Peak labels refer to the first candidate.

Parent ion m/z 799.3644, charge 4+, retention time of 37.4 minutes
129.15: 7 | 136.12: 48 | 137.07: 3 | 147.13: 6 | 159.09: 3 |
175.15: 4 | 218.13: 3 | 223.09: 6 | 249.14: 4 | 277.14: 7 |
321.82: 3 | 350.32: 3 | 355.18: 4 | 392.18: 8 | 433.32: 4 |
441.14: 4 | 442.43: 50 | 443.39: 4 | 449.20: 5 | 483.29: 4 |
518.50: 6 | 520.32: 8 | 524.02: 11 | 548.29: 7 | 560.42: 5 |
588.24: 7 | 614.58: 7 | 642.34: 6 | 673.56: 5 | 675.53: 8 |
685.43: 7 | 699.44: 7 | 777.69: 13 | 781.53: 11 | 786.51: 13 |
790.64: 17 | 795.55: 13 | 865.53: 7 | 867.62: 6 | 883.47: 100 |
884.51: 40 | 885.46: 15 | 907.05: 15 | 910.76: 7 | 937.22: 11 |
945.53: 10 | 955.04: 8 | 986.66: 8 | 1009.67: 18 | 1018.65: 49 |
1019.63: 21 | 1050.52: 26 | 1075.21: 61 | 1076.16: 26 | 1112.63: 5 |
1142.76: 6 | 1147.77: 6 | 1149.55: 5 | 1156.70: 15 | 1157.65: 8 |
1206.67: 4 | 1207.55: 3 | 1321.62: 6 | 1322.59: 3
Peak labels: 129.15 [y1-H2O+] | 136.12 [imm(Y)] | 147.13 [y1+] | 218.13 [y2+] | 321.82 [y6++] | 350.32 [y7++] | 392.18 [y4+] | 441.14 [b4+] | 442.43 [y9++] | 524.02 [y10++] | 588.24 [b5+] | 642.34 [y6+] | 675.53 [b6+] | 699.44 [y7+] | 786.51 [y8+] | 865.53 [y9-H2O+] | 867.62 [b16++] | 883.47 [y9+] | 884.51 [y9+ M+1] | 945.53 [b18-H2O++] | 1009.67 [b19-H2O++] | 1018.65 [b19++] | 1075.21 [b20++] | 1156.70 [b21++]
What it could be:
* TSDHFSSM(ox)GSIDSLDHSSQLYPSGHLSSAK, 99%
PTMs: oxidation on M8 | Elemental formula: C134H204N38O51S | Monoisotopic mass: 3193.4258 Da | Precursor mass error: +0.8 ppm | Matched intensity: 60% | Bonds covered: 13 of 29 | Protein: Protein Shroom2 (Shroom2, A2ALU4) | Location: 168-197 | Measured neutral mass: 3193.428 Da | Order not fixed by the main ion series: T1-H4, S7-H16, S17-Q19, H25-L26

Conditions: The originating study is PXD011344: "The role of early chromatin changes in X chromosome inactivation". Sample organism: Mus musculus. Experimental condition: strain: TX1072 female embryonic stem cell line or derived clone; material: embryonic stem cell nuclear extract; extract: anti-FLAG immunoprecipitation, on-bead digest. Peptides were produced with trypsin as the protease. Instrument = Orbitrap Fusion; fragmentation = HCD. Fragment m/z values are accurate only to about 0.5.